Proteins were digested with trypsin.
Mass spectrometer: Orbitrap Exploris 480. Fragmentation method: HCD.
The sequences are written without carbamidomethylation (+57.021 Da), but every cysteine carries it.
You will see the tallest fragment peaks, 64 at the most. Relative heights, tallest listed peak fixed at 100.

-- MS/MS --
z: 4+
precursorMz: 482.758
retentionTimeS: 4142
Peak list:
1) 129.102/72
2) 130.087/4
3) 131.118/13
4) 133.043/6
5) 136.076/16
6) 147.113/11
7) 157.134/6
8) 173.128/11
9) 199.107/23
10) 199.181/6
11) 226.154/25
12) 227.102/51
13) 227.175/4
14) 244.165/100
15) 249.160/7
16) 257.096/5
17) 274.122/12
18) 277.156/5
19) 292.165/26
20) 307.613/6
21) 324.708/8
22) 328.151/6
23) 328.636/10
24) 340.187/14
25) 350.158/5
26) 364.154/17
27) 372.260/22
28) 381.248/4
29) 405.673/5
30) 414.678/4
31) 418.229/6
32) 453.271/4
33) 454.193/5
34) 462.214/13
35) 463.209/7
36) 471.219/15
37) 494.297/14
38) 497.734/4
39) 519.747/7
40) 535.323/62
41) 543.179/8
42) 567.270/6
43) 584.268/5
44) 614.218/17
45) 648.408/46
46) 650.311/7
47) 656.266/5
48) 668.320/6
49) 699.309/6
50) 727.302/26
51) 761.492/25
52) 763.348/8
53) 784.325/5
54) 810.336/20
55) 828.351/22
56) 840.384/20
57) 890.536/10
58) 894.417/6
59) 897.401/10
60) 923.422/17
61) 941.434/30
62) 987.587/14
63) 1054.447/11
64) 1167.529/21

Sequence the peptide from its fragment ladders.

The precursor at m/z 482.758, charge 4+, has a neutral mass of 1927.003 Da.

The y ladder begins at 19.018 (water plus a proton) and is read from the C-terminus:
y1 147.113: +128.095 = K
y2 244.165: +97.052 = P
y3 372.260: +128.095 = K
y4 535.323: +163.063 = Y
y5 648.408: +113.085 = L/I
y6 761.492: +113.084 = L/I
y7 890.536: +129.044 = E
y8 987.587: +97.051 = P
What is left from the last y ion to MH+: 940.42 = a gap of unknown composition

Series: b; read from: N-terminus; start: a proton (1.007):
b2 274.122: +273.115 = a gap that may be C(+57.02) + L/I, or S + W (this step gives no order)
b? 656.266: +382.144 = a gap of unknown composition
b? 727.302: +71.036 = A
b? 840.384: +113.082 = L/I
b? 941.434: +101.050 = T
b? 1167.529: +226.095 = a gap that may be E + P (this step gives no order)

These singly charged ions give only part of the sequence: <273.115><382.144>ALTPELLYKPK. L is written for L/I.

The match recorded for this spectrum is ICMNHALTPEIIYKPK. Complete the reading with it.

- IC[Carbamidomethyl]: calculated 273.115, observed 273.115
- MNH: calculated 382.142, observed 382.144
The peptide's calculated mass is 1927.006 Da.

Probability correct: 99%
Peaks accounted for: {"y1 +K": 147.113, "y2 +P": 244.165, "y3 +K": 372.260, "y4 +Y": 535.323, "y5 +I": 648.408, "y5^2": 324.708, "y6 +I": 761.492, "y6^2": 381.248, "y7 +E": 890.536, "y8 +P": 987.587, "y8^2": 494.297, "b2 +IC": 274.122, "b5 +MNH": 656.266, "b5^2": 328.636, "b6 +A": 727.302, "b6^2": 364.154, "b7 +L": 840.384, "b8 +T": 941.434, "b8^2": 471.219, "b9^2 +P": 519.747, "b10 +E": 1167.529, "b10^2": 584.268, "y1-18": 129.102, "y1-17": 130.087, "y2-18": 226.154, "b8-18": 923.422, "b8-18^2": 462.214, "a6": 699.309, "int. TP": 199.107, "int. II-28": 199.181, "int. PE": 227.102, "int. II": 227.175, "int. IY-28": 249.160, "int. IY": 277.156, "int. YK": 292.165, "int. TPE": 328.151, "int. PEI": 340.187, "int. PEII": 453.271, "int. CMNH": 543.179, "Imm-C(cam)": 133.043, "Imm-Y": 136.076}